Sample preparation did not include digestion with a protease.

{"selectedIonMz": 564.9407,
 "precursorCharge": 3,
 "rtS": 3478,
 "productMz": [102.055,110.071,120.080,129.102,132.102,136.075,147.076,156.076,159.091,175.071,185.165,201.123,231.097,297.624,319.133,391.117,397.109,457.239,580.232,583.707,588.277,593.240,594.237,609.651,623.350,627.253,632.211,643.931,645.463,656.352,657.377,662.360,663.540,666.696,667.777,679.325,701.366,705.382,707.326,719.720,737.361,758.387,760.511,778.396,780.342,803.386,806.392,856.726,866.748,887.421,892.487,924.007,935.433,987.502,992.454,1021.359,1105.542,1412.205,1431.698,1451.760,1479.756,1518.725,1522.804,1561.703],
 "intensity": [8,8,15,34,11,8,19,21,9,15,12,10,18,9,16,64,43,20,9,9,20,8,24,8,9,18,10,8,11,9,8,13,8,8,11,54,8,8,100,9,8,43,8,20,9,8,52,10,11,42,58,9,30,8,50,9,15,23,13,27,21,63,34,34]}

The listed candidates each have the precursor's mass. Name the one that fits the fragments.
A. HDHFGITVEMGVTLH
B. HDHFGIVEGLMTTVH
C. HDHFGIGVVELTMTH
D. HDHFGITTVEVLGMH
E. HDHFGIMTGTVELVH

Choice B (HDHFGIVEGLMTTVH). Matched b and y fragment ions: 5 for A, 13 for B, 5 for C, 5 for D and 5 for E.

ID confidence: good, 90%
Assigned peaks: 102.055 -> E immonium, 110.071 -> H immonium, 120.080 -> F immonium, 156.076 -> y1, 297.624 -> b5++, 457.239 -> y4, 588.277 -> y5, 594.237 -> b5, 679.325 -> a6, 701.366 -> y6, 707.326 -> b6, 758.387 -> y7, 778.396 -> a7, 806.392 -> b7, 887.421 -> y8, 935.433 -> b8, 992.454 -> b9, 1105.542 -> b10